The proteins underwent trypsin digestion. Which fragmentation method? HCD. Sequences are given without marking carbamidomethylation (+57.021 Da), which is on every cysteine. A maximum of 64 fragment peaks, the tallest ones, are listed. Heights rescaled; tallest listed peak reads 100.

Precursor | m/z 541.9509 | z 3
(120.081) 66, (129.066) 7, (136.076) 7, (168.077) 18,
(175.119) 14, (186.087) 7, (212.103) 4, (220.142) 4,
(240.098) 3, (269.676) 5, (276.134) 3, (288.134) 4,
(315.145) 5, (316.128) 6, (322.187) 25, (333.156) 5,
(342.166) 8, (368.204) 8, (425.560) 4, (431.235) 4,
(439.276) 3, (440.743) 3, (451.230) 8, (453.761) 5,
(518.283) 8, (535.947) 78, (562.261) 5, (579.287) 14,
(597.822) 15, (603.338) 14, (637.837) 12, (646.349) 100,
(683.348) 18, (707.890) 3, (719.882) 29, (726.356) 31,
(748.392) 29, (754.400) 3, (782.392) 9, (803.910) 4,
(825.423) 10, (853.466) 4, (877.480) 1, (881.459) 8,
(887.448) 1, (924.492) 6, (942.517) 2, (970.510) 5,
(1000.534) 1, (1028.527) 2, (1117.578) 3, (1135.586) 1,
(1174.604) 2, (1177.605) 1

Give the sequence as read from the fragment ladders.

Neutral mass 1622.831 Da (precursor m/z 541.9509, 3+).

y-ion ladder, read starting at the C-terminus, from H2O plus a proton (19.018):
y1 175.119: +156.101 = R
y2 322.187: +147.068 = F
y3 451.230: +129.043 = E
y4 579.287: +128.057 = Q
y5 726.356: +147.069 = F
y6 825.423: +99.067 = V
y7 924.492: +99.069 = V
Whole peptide (MH+) minus the last y ion: 699.35 = a gap of unknown composition

b ladder from the N-terminus, baseline proton = 1.007:
b2 186.087: +185.080 = a gap, perhaps A + N, or G + Q
b3 333.156: +147.069 = F

From b 333.156, y 924.492 and the neutral mass: 367.20 = a gap of unknown composition

That gives <gap 185.080>F<gap 367.20>VVFQEFR; these steps do not settle the rest.

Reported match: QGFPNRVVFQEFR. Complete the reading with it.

QG accounts for the 185.080 gap (calc. 185.080).
PNR accounts for the 367.20 gap (calc. 367.197).
The peptide's calculated mass is 1622.832 Da.

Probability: 99%
Fragment annotation:
y1 +R	175.119
y2 +F	322.187
y3 +E	451.230
y4 +Q	579.287
y5 +F	726.356
y6 +V	825.423
y7 +V	924.492
y9++ +NR	597.822
y10++ +P	646.349
y10+++	431.235
y11++ +F	719.882
y12++ +G	748.392
b2 +QG	186.087
b3 +F	333.156
y4-NH3	562.261
y9-NH3	1177.605
y10-NH3++	637.837
b2-H2O	168.077
b3-H2O	315.145
b3-NH3	316.128
b6-NH3++	342.166
b7-NH3	782.392
b8-NH3	881.459
b8-H2O++	440.743
b9-NH3	1028.527
p-H2O+++	535.947
int(PN)	212.103
int(FQ)	276.134
int(PNR)	368.204
imm(F)	120.081